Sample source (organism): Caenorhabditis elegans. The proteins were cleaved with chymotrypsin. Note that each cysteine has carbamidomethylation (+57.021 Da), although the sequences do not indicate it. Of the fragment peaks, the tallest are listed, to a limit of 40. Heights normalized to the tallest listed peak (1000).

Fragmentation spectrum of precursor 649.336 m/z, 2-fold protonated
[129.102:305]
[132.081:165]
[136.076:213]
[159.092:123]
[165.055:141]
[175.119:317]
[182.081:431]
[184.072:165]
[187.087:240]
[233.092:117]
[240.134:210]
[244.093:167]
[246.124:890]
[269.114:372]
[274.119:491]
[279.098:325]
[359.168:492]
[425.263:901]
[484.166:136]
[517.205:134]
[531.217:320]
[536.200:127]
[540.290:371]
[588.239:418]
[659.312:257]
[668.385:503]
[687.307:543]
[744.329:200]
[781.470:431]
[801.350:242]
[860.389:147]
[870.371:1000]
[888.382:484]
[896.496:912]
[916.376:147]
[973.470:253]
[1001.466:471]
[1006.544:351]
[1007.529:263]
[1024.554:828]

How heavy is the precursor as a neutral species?
With 1.00728 as the proton mass, (m/z − 1.00728) × 2 = 1296.657 Da.

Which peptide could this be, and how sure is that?
  SWQDIKDHIR 99%

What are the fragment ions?
159.092 → imm W
175.119 → y1
244.093 → internal QD
246.124 → a2
274.119 → b2
425.263 → y3
517.205 → b4
540.290 → y4
668.385 → y5
781.470 → y6
896.496 → y7
1006.544 → y8-18
1007.529 → y8-17
1024.554 → y8